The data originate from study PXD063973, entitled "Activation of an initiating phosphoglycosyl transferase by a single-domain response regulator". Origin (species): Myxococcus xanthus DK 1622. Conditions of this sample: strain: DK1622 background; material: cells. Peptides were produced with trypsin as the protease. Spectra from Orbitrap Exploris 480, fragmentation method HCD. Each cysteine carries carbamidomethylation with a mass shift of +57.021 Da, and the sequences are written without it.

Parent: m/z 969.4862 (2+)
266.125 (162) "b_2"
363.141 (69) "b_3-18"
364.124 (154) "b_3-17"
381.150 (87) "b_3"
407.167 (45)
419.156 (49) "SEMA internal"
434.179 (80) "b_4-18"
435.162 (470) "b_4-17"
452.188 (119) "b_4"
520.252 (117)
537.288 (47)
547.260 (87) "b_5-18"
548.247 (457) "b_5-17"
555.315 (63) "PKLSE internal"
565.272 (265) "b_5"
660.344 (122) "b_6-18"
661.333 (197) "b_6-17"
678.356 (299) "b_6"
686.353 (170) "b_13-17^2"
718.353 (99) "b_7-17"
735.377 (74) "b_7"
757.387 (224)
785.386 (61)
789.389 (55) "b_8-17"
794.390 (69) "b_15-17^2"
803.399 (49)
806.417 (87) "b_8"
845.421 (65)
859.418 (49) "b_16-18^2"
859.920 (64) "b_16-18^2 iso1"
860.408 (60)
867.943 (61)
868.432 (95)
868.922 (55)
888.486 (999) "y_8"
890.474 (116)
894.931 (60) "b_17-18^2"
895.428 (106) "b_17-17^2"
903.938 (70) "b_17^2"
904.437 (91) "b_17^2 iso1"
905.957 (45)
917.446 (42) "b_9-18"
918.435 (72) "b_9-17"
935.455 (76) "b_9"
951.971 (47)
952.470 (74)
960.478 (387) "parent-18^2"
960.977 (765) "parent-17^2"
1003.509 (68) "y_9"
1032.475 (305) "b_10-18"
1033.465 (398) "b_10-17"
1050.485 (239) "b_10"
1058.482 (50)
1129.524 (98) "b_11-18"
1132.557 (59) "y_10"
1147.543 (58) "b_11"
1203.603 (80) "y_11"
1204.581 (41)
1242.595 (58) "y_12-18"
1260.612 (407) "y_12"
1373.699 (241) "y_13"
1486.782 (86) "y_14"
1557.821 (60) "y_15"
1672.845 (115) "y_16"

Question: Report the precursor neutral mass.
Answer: 1936.958 Da, the result of (m/z minus 1.00728) times 2.

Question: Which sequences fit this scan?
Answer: QHDALLGAEDPKLSEMAL
Match confidence: confident, 99%

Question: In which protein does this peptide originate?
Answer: Propionyl-CoA carboxylase, alpha subunit (pccA, Q1DDA2), residues 445 to 462.